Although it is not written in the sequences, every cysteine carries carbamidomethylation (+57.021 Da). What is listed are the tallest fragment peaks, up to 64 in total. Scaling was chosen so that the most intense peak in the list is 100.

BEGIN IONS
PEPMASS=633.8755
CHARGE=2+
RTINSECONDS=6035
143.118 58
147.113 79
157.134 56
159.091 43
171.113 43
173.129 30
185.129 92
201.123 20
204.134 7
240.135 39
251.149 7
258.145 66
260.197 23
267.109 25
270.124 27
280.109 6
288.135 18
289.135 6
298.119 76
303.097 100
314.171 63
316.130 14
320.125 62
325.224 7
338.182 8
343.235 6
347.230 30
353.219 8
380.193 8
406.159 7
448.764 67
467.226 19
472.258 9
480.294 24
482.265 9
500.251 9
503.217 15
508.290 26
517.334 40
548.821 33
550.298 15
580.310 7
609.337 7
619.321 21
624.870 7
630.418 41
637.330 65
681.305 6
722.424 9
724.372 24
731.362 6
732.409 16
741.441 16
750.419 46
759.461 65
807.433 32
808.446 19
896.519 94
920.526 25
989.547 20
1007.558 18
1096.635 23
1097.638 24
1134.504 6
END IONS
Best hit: GLSLHEIGLSLK
Estimated confidence: 0.99
PTMs: none; Elemental formula: C57H99N15O17; Theoretical neutral mass: 1265.7343 Da; Error: +1.7 ppm; Intensity explained: 61%; Bond coverage: 10 of 11; Observed mass: 1265.736 Da; Residues the ladder does not order: G1-L2
What each peak is: a2 at 143.12; y1 at 147.11; b2 at 171.11; internal-LS-CO at 173.13; internal-LS at 201.12; b3-H2O at 240.14; internal-LH at 251.15; b3 at 258.15; y2 at 260.20; internal-HE at 267.11; internal-SLH at 338.18; y3 at 347.23; b4-H2O at 353.22; internal-LHE at 380.19; y8^2 at 448.76; internal-SLHE at 467.23; a5 at 480.29; b5 at 508.29; y5 at 517.33; y10^2 at 548.82; a6 at 609.34; b6-H2O at 619.32; precursor-H2O^2 at 624.87; y6 at 630.42; b6 at 637.33; a7 at 722.42; b7-H2O at 732.41; b7 at 750.42; y7 at 759.46; b8 at 807.43; y8 at 896.52; b9 at 920.53; b10-H2O at 989.55; b10 at 1007.56; y10 at 1096.64; y10+i at 1097.64

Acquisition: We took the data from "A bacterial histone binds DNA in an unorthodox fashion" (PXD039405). Conditions of this sample: organism: Bdellovibrio bacteriovorus; material: cells; extract: whole cell extract; method: Q Exactive, HCD, 120 min gradient. Digestion protease: trypsin. Acquired with HCD fragmentation.